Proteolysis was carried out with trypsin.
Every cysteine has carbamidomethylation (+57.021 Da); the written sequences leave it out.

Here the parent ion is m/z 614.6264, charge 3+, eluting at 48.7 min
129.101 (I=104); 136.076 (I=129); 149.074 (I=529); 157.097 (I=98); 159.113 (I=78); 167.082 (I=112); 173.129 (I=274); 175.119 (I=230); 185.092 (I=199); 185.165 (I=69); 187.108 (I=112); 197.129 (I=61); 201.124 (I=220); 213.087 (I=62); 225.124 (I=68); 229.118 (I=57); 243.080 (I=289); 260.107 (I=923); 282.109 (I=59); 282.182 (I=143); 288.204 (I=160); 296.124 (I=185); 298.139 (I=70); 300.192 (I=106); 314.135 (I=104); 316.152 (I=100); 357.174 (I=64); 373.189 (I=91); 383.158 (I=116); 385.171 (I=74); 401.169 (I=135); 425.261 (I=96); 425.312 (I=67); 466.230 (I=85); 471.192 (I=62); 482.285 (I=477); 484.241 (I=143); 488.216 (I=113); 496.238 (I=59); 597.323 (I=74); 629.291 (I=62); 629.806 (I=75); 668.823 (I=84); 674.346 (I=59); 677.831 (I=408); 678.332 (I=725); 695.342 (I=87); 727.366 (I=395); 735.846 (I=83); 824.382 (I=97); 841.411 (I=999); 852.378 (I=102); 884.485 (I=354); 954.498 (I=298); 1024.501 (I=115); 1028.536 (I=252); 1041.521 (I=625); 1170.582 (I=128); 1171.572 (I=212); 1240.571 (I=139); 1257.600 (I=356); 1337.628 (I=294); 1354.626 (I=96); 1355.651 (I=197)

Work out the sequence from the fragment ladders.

The precursor's neutral mass is 1840.857 Da, given m/z 614.6264 and charge 3+.

In the y series, reading runs from the C-terminus and begins at water plus a proton (19.018):
y1 175.119: +156.101 = R
y2 288.204: +113.085 = L/I
y3 425.261: +137.057 = H
y4 482.285: +57.024 = G
y6 727.366: +245.081 = possibly M + N
y7 841.411: +114.045 = N
y8 954.498: +113.087 = L/I
y9 1041.521: +87.023 = S
y10 1170.582: +129.061 = E
y11 1257.600: +87.018 = S
The whole peptide (MH+) lies 584.26 above the last y ion, matching a gap, left open

b series from the N-terminal end, starting value H+ (1.007):
b2 260.107: +259.100 = possibly C(+57.02) + V, or M + Q
b3 373.189: +113.082 = L/I
b4 488.216: +115.027 = D

b 488.216 plus y 1257.600 differs from the neutral mass plus two protons by 97.06 = P

These steps get as far as {259.100}LDPSESLN{245.081}GHLR, leaving the gaps open. Read L as L or I.

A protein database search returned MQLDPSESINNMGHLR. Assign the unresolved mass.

259.100 = MQ (calculated 259.099)
245.081 = NM (calculated 245.083)
Peptide mass: 1840.856 Da (calculated).

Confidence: high
Assignments: 175.119: y(1), 288.204: y(2), 425.261: y(3), 482.285: y(4), 727.366: y(6), 841.411: y(7), 954.498: y(8), 1041.521: y(9), 1170.582: y(10), 1257.600: y(11), 677.831: y(12)²⁺, 260.107: b(2), 373.189: b(3), 488.216: b(4), 824.382: y(7)-NH3, 1024.501: y(9)-NH3, 1240.571: y(11)-NH3, 1337.628: y(12)-NH3, 668.823: y(12)-H2O²⁺, 243.080: b(2)-NH3, 471.192: b(4)-NH3, 157.097: int. PS-CO, 167.082: int. PS-H2O, 173.129: int. SI-CO, 185.092: int. PS, 201.124: int. SI, 213.087: int. DP, 229.118: int. LD, 296.124: int. PSE-H2O, 314.135: int. PSE, 357.174: int. QLD, 401.169: int. PSES